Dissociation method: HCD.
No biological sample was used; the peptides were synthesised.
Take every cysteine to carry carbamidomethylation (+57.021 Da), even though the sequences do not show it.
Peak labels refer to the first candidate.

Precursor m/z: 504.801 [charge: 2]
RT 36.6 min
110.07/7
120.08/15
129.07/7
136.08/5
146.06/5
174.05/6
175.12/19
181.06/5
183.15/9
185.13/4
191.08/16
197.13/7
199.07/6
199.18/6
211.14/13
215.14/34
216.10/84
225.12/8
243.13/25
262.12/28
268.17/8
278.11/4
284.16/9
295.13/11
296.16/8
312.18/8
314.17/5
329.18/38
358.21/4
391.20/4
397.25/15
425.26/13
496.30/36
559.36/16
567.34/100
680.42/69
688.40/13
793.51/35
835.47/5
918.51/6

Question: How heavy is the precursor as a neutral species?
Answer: Neutral mass = 2 × (m/z − 1.00728) = 1007.587 Da.

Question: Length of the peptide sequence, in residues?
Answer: Its length is 9 residues.

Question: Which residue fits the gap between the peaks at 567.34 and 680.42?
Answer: That is a gap of 113.08, so it matches leucine or isoleucine (L/I) (residue mass 113.08).

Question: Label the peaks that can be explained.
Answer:
* 175.12 = y1 +R
* 425.26 = y3 +LH
* 496.30 = y4 +A
* 567.34 = y5 +A
* 680.42 = y6 +L
* 793.51 = y7 +L
* 216.10 = b2 +TN
* 329.18 = b3 +L
* 199.07 = b2-17
* 185.13 = int. LA
* 110.07 = imm. H

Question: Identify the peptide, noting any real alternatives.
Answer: TNLLAALHR
Confidence in the match: 0.99
Could also be: -

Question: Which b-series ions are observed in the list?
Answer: b2 and b3.